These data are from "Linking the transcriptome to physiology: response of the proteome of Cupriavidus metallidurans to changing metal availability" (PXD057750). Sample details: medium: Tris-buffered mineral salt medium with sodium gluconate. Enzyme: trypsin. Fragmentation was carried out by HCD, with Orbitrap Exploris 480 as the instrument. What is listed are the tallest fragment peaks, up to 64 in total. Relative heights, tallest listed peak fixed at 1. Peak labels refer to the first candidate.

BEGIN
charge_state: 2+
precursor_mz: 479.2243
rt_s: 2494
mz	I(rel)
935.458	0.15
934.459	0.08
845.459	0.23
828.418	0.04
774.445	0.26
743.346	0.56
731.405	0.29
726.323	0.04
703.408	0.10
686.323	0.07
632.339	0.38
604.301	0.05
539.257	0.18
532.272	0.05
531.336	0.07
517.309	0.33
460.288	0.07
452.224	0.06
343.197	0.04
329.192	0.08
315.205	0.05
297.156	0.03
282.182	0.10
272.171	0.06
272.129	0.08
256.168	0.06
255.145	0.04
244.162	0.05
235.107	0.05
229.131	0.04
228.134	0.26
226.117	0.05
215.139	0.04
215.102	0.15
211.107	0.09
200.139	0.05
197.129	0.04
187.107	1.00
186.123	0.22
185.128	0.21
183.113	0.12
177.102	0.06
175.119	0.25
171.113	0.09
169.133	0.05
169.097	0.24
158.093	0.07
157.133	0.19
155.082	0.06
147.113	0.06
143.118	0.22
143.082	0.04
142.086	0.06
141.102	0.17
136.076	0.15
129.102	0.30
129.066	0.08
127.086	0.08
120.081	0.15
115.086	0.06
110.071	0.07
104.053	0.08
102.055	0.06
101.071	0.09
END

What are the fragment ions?
y1 +R	175.12
y3 +YN	452.22
y4 +S	539.26
y5 +F	686.32
y6 +G	743.35
b2 +DV	215.10
y1-NH3	158.09
y6-NH3	726.32
a2	187.11
imm(F)	120.08
imm(Y)	136.08

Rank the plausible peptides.
1. DVGFSYNR	high, 99%
Probably mixed in: LNVDGTIAR, charge 2, m/z 479.77; its peaks: b2 228.13, y4 460.29, y5 517.31, y6 632.34, y7 731.41